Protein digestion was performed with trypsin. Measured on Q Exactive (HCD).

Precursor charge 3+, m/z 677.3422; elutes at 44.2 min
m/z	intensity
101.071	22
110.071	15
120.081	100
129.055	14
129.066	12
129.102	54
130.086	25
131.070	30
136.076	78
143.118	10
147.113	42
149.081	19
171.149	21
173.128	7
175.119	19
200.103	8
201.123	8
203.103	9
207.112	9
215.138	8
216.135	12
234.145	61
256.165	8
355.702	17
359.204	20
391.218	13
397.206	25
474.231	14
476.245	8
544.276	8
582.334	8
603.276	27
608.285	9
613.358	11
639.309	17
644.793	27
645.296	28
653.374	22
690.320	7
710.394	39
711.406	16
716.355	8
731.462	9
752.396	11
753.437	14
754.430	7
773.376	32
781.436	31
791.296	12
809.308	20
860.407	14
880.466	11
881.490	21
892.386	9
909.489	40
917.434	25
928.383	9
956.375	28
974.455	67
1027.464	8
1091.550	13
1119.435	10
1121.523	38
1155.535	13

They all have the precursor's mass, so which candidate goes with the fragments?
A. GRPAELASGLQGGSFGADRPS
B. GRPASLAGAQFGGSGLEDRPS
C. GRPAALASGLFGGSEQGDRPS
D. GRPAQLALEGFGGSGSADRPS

Final answer: B, GRPASLAGAQFGGSGLEDRPS.

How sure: 99%
Interpreted peaks: y2 at 203.103, y3 at 359.204, y4 at 474.231, y5 at 603.276, y6 at 716.355, y7 at 773.376, y8 at 860.407, y9 at 917.434, y10 at 974.455, y11 at 1121.523, b6 at 582.334, b7 at 653.374, b8 at 710.394, b8²⁺ at 355.702, b9 at 781.436, b9²⁺ at 391.218, b10 at 909.489, a9 at 753.437, a10 at 881.490, internal-AGA at 200.103, immonium Q at 101.071, immonium F at 120.081